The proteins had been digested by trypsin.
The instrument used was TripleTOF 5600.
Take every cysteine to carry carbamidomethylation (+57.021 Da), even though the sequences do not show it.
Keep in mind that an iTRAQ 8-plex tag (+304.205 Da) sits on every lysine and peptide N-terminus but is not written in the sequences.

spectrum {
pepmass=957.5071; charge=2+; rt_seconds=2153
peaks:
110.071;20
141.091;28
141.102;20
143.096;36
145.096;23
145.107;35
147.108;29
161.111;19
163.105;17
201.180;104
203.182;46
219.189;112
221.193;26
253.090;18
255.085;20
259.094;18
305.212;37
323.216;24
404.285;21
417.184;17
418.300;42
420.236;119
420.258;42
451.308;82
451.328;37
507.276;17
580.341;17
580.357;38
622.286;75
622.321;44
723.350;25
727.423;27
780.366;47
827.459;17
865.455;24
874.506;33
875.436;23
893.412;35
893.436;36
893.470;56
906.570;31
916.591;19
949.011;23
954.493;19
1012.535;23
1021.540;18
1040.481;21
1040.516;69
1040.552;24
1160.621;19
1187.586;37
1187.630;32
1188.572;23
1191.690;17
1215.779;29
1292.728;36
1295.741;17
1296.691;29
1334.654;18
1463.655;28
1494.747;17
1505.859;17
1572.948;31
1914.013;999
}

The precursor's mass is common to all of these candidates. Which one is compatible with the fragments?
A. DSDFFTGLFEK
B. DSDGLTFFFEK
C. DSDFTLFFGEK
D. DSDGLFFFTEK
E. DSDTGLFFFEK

E. Matching the b and y ions to the spectrum gives 7 for A, 10 for B, 5 for C, 5 for D and 13 for E.

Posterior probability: 99%
Labelled peaks: 305.212 (whole tag), 420.236 (b1+), 507.276 (b2+), 580.357 (y2+), 723.350 (b4+), 727.423 (y3+), 780.366 (b5+), 865.455 (a6+), 874.506 (y4+), 875.436 (b6-H2O+), 893.436 (b6+), 949.011 (prec-NH3++), 1040.516 (b7+), 1187.586 (b8+), 1191.690 (y7+), 1292.728 (y8+), 1334.654 (b9+), 1914.013 (prec+)